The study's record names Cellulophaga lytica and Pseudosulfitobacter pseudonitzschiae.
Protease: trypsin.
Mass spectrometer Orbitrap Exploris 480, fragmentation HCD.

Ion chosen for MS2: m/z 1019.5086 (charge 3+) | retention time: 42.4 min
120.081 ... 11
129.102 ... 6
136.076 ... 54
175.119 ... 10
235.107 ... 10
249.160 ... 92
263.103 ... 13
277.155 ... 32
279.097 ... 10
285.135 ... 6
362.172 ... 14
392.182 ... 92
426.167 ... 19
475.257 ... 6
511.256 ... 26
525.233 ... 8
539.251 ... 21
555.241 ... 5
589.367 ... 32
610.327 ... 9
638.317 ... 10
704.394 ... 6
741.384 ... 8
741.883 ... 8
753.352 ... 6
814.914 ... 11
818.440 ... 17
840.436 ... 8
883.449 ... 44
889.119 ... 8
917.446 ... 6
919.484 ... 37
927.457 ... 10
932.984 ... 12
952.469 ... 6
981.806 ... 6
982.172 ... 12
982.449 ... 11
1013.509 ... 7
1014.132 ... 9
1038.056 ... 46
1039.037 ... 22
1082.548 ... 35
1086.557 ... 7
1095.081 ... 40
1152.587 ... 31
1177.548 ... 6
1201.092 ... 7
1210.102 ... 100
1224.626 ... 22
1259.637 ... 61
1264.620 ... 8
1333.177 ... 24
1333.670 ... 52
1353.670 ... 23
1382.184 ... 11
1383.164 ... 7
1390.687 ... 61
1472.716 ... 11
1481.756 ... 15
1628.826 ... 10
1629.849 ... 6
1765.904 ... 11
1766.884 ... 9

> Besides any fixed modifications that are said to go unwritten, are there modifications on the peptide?
Modifications to report: none.

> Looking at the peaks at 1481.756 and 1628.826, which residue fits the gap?
A difference of 147.070 is observed; it matches phenylalanine (F), residue mass 147.068.

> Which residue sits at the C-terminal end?
R, that is, arginine.

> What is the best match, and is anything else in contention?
{"LYDFVDDNPLVHFKEAAYTNDTSIIR": "very high, 99%"}

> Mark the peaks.
175.12 -> y1, 589.37 -> y5, 704.39 -> y6, 818.44 -> y7, 919.48 -> y8, 1082.55 -> y9, 1224.63 -> y11, 1353.67 -> y12, 1481.76 -> y13, 741.38 -> y13 2+, 1628.83 -> y14, 814.91 -> y14 2+, 1765.90 -> y15, 883.45 -> y15 2+, 932.98 -> y16 2+, 1038.06 -> y18 2+, 1095.08 -> y19 2+, 1152.59 -> y20 2+, 1210.10 -> y21 2+, 1259.64 -> y22 2+, 1333.18 -> y23 2+, 889.12 -> y23 3+, 1390.69 -> y24 2+, 927.46 -> y24 3+, 981.81 -> y25 3+, 277.16 -> b2, 392.18 -> b3, 539.25 -> b4, 638.32 -> b5, 753.35 -> b6, 952.47 -> b16 2+, 1086.56 -> y19-NH3 2+, 1201.09 -> y21-H2O 2+, 1382.18 -> y24-NH3 2+, 249.16 -> a2, 511.26 -> a4, 610.33 -> a5, 1013.51 -> p-H2O 3+, 235.11 -> int AY, 263.10 -> int DF, 279.10 -> int YD, 285.14 -> int HF, 362.17 -> int DFV, 426.17 -> int YDF, 525.23 -> int YDFV, 120.08 -> immonium F, 136.08 -> immonium Y, 741.88 -> y13 2+ isotope, 1333.67 -> y23 2+ isotope